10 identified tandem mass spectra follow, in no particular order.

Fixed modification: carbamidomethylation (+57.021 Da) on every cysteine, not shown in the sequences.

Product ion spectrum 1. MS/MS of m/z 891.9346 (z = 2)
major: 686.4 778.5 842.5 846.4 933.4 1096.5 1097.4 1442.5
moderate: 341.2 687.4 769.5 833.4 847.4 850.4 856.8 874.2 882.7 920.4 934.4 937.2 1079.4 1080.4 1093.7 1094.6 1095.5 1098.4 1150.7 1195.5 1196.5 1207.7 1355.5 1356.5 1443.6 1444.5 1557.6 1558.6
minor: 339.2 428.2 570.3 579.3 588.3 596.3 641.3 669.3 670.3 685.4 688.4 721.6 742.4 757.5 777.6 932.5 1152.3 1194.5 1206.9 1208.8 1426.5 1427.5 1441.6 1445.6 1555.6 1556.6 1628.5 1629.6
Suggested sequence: NLLSCVYSCPSYIAK[Label:13C(6)15N(2)]
Estimated confidence: 99%
Error: -1.4 ppm | Matched intensity: 60%
Fragment annotation: y9 at 1096.5; y6 at 686.4; y8 at 933.4; y12 at 1442.5; y7 at 846.4; y13++ at 778.5; y12 13C at 1443.6; y8 13C at 934.4; y10 at 1195.5; b7-NH3 at 833.4; y11 at 1355.5; b7 at 850.4; y7 13C at 847.4; b13 at 1557.6; y11 13C at 1356.5; y10 13C at 1196.5; b9-H2O or y9-NH3 at 1079.4; b3 at 341.2; b8-NH3 at 920.4; b13 13C at 1558.6; y13-H2O++ at 769.5; b6-NH3 at 670.3; b6-H2O or y6-NH3 at 669.3; y3 at 339.2; y13 at 1555.6; y13 13C at 1556.6; b10 at 1194.5; b4 at 428.2; b12-NH3 at 1427.5; b12-H2O at 1426.5; b5 at 588.3; b5-H2O at 570.3

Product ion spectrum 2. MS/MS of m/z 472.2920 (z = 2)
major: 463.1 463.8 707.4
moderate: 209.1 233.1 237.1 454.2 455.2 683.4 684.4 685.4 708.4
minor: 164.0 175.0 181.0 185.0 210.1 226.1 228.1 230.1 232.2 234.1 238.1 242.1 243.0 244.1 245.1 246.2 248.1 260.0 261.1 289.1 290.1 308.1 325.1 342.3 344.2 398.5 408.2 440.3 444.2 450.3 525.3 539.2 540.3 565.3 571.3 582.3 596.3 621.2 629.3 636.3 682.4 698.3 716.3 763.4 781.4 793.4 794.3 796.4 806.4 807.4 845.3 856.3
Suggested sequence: HVAAASLIR[Label:13C(6)]
Estimated confidence: 98%
Error: -1.3 ppm | Matched intensity: 40%
Fragment annotation: p-H2O++ at 463.1; y7 at 707.4; b2 at 237.1; y7 13C at 708.4; a2 at 209.1; y8 at 806.4; b5 at 450.3; y6 at 636.3; b3-H2O at 290.1; y1-NH3 at 164.0; y1 at 181.0; y5 at 565.3; b3 at 308.1; b8 at 763.4; y8 13C at 807.4

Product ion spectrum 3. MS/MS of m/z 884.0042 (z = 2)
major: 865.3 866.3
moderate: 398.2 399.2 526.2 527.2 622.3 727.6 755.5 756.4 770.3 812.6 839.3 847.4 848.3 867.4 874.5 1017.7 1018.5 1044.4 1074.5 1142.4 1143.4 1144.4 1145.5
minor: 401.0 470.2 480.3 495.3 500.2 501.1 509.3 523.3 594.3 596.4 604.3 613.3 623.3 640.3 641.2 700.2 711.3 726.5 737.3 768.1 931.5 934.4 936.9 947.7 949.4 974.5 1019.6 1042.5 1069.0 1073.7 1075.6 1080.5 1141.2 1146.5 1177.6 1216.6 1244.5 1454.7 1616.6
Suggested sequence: AALGPLVTGLYDVQAFK[Label:2H(4)]
Estimated confidence: 99%
Error: +1.3 ppm | Matched intensity: 21%
Fragment annotation: y10 at 1145.5; y7 at 874.5; y16++ at 848.3; y9 at 1044.4; b7 at 622.3; y6 at 711.3; a7 at 594.3; y11 at 1244.5; b6 at 523.3; y10 13C at 1146.5; b7 13C at 623.3; y5 at 596.4; b7-H2O at 604.3; y4-NH3 at 480.3; b16 at 1616.6; a6 at 495.3; y13 at 1454.7

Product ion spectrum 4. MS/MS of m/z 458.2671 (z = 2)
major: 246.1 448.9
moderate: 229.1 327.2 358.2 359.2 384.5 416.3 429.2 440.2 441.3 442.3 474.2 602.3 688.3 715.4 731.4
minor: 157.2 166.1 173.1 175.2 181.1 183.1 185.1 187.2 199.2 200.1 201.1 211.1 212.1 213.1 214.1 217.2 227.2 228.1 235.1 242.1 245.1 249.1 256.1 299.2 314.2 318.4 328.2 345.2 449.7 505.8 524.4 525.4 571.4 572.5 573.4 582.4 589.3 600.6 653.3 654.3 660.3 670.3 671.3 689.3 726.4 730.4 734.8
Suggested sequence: SIIQEVAR
Estimated confidence: 90%
Error: +1.2 ppm | Matched intensity: 53%
Fragment annotation: p-H2O++ at 448.9; y2 at 246.1; y6 at 715.4; y3-H2O at 327.2; y6++ at 358.2; y5 at 602.3; y2-NH3 at 229.1; y4 at 474.2; b6-NH3 at 653.3; b2 at 201.1; a2 at 173.1; y2-H2O at 228.1; y3 at 345.2; b5 at 571.4; b3 at 314.2; b6 at 670.3; y1 at 175.2; b2-H2O at 183.1

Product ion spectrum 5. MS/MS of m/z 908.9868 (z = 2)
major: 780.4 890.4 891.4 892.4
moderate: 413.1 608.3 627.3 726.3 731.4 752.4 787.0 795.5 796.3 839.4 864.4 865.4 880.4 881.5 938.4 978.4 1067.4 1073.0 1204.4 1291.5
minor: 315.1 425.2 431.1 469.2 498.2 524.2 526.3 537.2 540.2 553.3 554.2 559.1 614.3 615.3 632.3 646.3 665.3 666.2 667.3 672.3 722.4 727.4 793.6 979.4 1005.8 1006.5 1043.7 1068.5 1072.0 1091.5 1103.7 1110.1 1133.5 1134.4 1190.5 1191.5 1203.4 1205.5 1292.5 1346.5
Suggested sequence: LIEGLSHEVIVSAACGR[Label:13C(6)]
Estimated confidence: 99%
Error: -1.0 ppm | Matched intensity: 29%
Fragment annotation: y8 at 839.4; y11 at 1204.4; y9 at 938.4; y6 at 627.3; y7 at 726.3; y10 at 1067.4; y12 at 1291.5; y14++ at 731.4; y15-H2O++ at 787.0; b9 at 978.4; b4 at 413.1; b10 at 1091.5; b11 at 1190.5; y10 13C at 1068.5; y11 13C at 1205.5; a7 at 722.4; y12 13C at 1292.5; y7 13C at 727.4; b9 13C at 979.4; y4 at 469.2; y12++ at 646.3; b11 13C at 1191.5; y5 at 540.2; b5 at 526.3; a5 at 498.2

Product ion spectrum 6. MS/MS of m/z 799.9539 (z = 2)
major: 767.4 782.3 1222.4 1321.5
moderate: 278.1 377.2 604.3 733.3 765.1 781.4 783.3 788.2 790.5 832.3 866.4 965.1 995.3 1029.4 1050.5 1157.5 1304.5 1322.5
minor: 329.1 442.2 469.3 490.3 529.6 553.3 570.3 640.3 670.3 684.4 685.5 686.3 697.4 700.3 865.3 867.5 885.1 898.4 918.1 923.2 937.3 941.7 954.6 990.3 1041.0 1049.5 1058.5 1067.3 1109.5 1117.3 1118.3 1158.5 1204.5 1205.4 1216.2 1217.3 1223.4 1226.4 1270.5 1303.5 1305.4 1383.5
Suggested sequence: SQLLQYVYNLVPR[Label:13C(6)]
Estimated confidence: 99%
Error: +0.6 ppm | Matched intensity: 61%
Fragment annotation: b11 at 1321.5; b10 at 1222.4; y6 at 767.4; y2 at 278.1; y8 at 1029.4; b11 13C at 1322.5; y3 at 377.2; y9 at 1157.5; y7 at 866.4; y5 at 604.3; b11-NH3 at 1304.5; b7 at 832.3; b8 at 995.3; b6 at 733.3; y10 at 1270.5; b10 13C at 1223.4; y4 at 490.3; b5 at 570.3; b4 at 442.2; b10-NH3 at 1205.4; b3 at 329.1; b9 at 1109.5; y7 13C at 867.5; b5-NH3 at 553.3; y9 13C at 1158.5; b10-H2O at 1204.5; b11-NH3 13C at 1305.4

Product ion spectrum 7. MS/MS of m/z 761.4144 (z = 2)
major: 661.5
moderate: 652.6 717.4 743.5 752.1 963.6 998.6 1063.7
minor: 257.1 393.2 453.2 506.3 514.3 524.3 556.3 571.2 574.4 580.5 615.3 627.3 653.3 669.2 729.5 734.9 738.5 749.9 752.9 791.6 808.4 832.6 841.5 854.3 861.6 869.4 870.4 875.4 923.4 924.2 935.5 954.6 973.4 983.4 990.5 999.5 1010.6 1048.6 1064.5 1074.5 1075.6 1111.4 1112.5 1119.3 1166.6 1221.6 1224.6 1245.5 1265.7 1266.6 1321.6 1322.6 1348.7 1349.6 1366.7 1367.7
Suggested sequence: SLPLLENQIKETH
Estimated confidence: 99%
Error: -3.7 ppm | Matched intensity: 58%
Fragment annotation: y11++ at 661.5; p-H2O++ at 752.1; y8 at 998.6; y11-H2O++ at 652.6; y9 at 1111.4; b12 at 1366.7; y7 at 869.4; y9++ at 556.3; y8 13C at 999.5; y4 at 514.3; b11 at 1265.7; b12 13C at 1367.7; b6 at 653.3; y11 at 1321.6; y5 at 627.3; y7 13C at 870.4; b9-H2O at 990.5; y9 13C at 1112.5; y11 13C at 1322.6; b11 13C at 1266.6; y10 at 1224.6; b12-H2O at 1348.7; b4-H2O at 393.2; y2 at 257.1; b5 at 524.3; b5-H2O at 506.3

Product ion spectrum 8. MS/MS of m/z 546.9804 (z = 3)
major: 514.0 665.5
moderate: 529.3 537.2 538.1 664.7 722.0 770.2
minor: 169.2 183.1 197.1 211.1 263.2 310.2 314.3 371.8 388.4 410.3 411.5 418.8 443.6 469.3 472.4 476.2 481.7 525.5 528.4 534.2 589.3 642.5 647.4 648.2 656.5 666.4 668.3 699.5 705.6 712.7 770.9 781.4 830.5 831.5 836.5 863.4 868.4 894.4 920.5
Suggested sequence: VPIPVK[Label:13C(6)15N(2)]ESIEEPSAK[Label:13C(6)15N(2)]
Estimated confidence: 99%
Error: -1.0 ppm | Matched intensity: 58%
Fragment annotation: y12++ at 665.5; y14+++ at 514.0; y13++ at 722.0; y14++ at 770.2; y13+++ at 481.7; y6 at 668.3; b3 at 310.2; y4 at 410.3; b2 at 197.1; b6 at 642.5; y8 at 868.4; y7 at 781.4

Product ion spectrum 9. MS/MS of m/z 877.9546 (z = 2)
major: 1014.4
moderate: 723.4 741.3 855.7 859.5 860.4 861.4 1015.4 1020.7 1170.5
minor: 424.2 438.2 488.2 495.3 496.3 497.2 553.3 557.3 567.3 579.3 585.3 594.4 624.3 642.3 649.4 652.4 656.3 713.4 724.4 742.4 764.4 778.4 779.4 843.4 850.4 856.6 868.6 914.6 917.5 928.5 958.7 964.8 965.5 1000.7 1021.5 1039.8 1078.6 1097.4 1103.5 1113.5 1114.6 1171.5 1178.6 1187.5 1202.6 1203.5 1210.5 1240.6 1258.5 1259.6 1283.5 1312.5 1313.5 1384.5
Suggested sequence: AAVETLGVPCFLGGMAR[Label:13C(6)]
Estimated confidence: 90%
Error: -0.2 ppm | Matched intensity: 50%
Fragment annotation: y9 at 1014.4; b8 at 741.3; b8-H2O at 723.4; y9 13C at 1015.4; y11 at 1170.5; p-H2O++ at 868.6; y10 at 1113.5; b8 13C at 742.4; y11 13C at 1171.5; b8-H2O 13C at 724.4; a8 at 713.4; b7-H2O at 624.3; b6-H2O at 567.3; b6 at 585.3; y10 13C at 1114.6; y12 at 1283.5; y5 at 497.2; b12 at 1258.5; b12-H2O at 1240.6; b12 13C at 1259.6

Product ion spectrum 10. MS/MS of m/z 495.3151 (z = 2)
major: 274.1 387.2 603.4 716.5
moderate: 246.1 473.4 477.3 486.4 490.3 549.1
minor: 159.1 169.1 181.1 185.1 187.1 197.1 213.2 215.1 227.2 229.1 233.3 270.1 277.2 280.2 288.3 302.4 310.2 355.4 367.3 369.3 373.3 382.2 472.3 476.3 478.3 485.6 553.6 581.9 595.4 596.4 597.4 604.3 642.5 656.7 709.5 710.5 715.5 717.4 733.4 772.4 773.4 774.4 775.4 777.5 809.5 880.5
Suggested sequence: SWLLPVIR[Label:13C(6)]
Estimated confidence: 99%
Error: -0.9 ppm | Matched intensity: 67%
Fragment annotation: y6 at 716.5; b3 at 387.2; b2 at 274.1; y5 at 603.4; y4 at 490.3; a2 at 246.1; p-H2O++ at 486.4; y4-NH3 at 473.4; y6 13C at 717.4; y5 13C at 604.3; y1 at 181.1; y2-NH3 at 277.2; b3-H2O at 369.3; b7 at 809.5; imm W at 159.1

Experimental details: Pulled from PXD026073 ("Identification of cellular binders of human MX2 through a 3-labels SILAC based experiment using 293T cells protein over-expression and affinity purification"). The sample material stems from Homo sapiens. SILAC-labelled 293T cells transfected with tagged constructs; streptavidin affinity purification; pooled samples on SDS-PAGE, in-gel trypsin digestion; nanoLC C18 reversed phase, Orbitrap Velos Pro, data-dependent Top20 CID. enzyme=trypsin. For these measurements the instrument was LTQ Orbitrap Velos. Fragment tolerance: 0.5 m/z.